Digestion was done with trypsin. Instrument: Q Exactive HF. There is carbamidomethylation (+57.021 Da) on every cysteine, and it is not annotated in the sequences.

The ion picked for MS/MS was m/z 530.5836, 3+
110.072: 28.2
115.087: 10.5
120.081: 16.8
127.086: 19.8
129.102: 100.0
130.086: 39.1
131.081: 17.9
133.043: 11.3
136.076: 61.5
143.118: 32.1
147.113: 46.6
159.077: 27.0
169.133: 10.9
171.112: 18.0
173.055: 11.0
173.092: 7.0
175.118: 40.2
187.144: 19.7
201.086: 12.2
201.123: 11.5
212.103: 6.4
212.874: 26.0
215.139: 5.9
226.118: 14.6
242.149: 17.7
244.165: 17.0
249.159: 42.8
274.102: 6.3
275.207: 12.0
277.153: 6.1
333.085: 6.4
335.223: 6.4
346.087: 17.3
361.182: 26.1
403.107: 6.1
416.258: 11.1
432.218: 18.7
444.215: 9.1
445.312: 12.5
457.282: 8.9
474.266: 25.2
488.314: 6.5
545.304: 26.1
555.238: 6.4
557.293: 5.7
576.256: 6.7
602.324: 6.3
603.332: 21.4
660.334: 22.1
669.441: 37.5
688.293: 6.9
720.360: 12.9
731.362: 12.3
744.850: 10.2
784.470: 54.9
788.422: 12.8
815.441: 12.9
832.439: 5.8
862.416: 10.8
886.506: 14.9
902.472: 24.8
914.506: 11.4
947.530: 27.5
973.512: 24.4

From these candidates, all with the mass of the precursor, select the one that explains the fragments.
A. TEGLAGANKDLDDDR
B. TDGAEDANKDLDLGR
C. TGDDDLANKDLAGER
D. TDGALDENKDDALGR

Option C: TGDDDLANKDLAGER. Matches (b and y ions) = 2 for A, 3 for B, 11 for C and 4 for D.

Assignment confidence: confident, 99%
Marked peaks: 131.081 = a2; 159.077 = b2; 175.118 = y1; 242.149 = int(LAG); 274.102 = b3; 346.087 = int(DDD); 361.182 = y3; 403.107 = int(GDDD); 432.218 = y4; 545.304 = y5; 660.334 = y6; 744.850 = y14++; 788.422 = y7; 902.472 = y8; 973.512 = y9